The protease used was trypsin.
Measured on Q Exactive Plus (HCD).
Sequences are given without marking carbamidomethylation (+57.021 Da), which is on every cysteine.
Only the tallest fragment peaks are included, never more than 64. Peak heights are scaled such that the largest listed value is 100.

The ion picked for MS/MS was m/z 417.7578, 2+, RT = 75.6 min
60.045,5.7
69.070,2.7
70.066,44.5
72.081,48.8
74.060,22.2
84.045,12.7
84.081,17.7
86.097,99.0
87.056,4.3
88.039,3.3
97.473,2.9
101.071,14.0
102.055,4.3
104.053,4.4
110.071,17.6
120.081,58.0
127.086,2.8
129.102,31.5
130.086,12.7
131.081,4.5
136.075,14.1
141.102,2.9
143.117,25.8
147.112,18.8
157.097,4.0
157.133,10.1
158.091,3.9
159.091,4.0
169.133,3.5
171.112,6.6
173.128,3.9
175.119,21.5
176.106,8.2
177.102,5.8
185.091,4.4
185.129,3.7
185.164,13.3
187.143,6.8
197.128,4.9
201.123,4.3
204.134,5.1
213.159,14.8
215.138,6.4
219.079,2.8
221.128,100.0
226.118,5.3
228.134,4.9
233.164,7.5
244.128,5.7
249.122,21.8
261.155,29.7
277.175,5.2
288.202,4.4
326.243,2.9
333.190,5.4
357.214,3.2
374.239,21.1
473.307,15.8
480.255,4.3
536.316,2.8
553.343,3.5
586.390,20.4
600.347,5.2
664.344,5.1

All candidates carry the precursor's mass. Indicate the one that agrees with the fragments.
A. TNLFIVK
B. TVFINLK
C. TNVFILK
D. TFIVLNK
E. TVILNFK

Final answer: D, TFIVLNK. Ion types: b and y; matched: 1 for A, 3 for B, 1 for C, 6 for D and 3 for E.

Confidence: 99%
Marked peaks:
m/z 221.13: a2
m/z 86.10: imm(L/I)
m/z 120.08: imm(F)
m/z 72.08: imm(V)
m/z 129.10: y1-H2O
m/z 261.16: y2
m/z 74.06: a1
m/z 249.12: b2
m/z 374.24: y3
m/z 586.39: y5
m/z 147.11: y1
m/z 84.08: imm(K-NH3)
m/z 473.31: y4
m/z 213.16: int IV
m/z 185.16: int IV-CO
m/z 130.09: y1-NH3
m/z 244.13: y2-NH3
m/z 228.13: int LN
m/z 87.06: imm(N)
m/z 357.21: y3-NH3
m/z 326.24: int IVL